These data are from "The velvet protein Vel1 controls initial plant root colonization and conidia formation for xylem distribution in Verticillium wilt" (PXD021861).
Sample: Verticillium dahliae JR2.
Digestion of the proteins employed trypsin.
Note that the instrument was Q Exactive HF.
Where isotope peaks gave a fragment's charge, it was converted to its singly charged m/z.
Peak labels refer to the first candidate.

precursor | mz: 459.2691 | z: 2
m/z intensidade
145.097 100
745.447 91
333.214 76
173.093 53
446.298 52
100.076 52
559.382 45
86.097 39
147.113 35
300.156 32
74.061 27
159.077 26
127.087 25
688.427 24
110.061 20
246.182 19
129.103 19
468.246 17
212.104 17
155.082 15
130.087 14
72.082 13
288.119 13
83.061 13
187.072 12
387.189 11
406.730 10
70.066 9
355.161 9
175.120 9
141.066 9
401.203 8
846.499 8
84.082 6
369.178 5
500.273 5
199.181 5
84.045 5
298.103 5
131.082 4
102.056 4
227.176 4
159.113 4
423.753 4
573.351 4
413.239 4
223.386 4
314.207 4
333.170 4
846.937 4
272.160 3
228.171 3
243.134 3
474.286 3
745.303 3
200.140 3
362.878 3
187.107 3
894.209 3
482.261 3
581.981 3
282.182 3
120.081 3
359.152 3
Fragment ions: 147.113 -> y1 +K, 246.182 -> y2 +V, 333.214 -> y3 +S, 446.298 -> y4 +I, 559.382 -> y5 +I, 688.427 -> y6 +E, 745.447 -> y7 +G, 846.499 -> y8 +T, 423.753 -> y8++, 173.093 -> b2 +AT, 129.103 -> y1-H2O, 130.087 -> y1-NH3, 228.171 -> y2-H2O, 155.082 -> b2-H2O, 212.104 -> b3-H2O, 145.097 -> a2, 131.082 -> internal TG-CO, 141.066 -> internal TG-H2O, 159.077 -> internal TG, 159.113 -> internal SV-CO, 187.072 -> internal GE, 187.107 -> internal SV, 199.181 -> internal II-CO, 227.176 -> internal II, 243.134 -> internal EI, 288.119 -> internal TGE, 300.156 -> internal GEI, 314.207 -> internal IIS, 401.203 -> internal TGEI, 413.239 -> internal GEII, 72.082 -> immonium V, 74.061 -> immonium T, 84.045 -> immonium E-H2O, 84.082 -> immonium K-NH3, 86.097 -> immonium L/I, 102.056 -> immonium E
Putative peptide: ATGEIISVK (confidence 99%)
Monoisotopic mass: 916.5229 Da; Error: +0.8 ppm; Order not shown by the fragments: none